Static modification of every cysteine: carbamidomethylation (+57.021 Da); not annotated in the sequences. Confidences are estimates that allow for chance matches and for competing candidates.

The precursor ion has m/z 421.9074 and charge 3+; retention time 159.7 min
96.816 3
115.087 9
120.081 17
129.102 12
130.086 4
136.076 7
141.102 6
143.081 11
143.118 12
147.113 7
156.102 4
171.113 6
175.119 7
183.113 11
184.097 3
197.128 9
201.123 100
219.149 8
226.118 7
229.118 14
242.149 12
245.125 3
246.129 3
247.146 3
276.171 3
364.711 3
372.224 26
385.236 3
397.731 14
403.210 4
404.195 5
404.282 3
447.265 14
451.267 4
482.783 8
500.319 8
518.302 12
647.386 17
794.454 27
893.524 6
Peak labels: 147.11 -> y1; 372.22 -> y3; 500.32 -> y4; 647.39 -> y5; 794.45 -> y6; 397.73 -> y6 2+; 893.52 -> y7; 447.27 -> y7 2+; 482.78 -> y8 2+; 518.30 -> y9 2+; 229.12 -> b2; 129.10 -> y1-H2O; 130.09 -> y1-NH3; 242.15 -> y4-NH3 2+; 201.12 -> a2; 115.09 -> int. AA-CO; 143.08 -> int. AA; 143.12 -> int. AV-CO; 171.11 -> int. AV; 219.15 -> int. VF-CO; 226.12 -> int. PQ; 247.15 -> int. VF; 276.17 -> int. FK; 120.08 -> imm(F)
Likeliest peptide: DLAAVFFKPQK (0.99)
Mods: none
Calculated mass: 1262.7023 Da

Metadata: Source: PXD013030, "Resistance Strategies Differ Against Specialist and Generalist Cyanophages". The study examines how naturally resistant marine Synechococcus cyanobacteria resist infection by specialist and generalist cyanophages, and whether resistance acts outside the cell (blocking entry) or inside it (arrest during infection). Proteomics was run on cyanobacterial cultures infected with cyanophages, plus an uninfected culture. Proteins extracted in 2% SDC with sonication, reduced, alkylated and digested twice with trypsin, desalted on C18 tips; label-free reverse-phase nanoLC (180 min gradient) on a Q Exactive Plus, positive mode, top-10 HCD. The sample: organism: Synechococcus; treatment: uninfected. Digestion enzyme: trypsin. Fragmentation by HCD.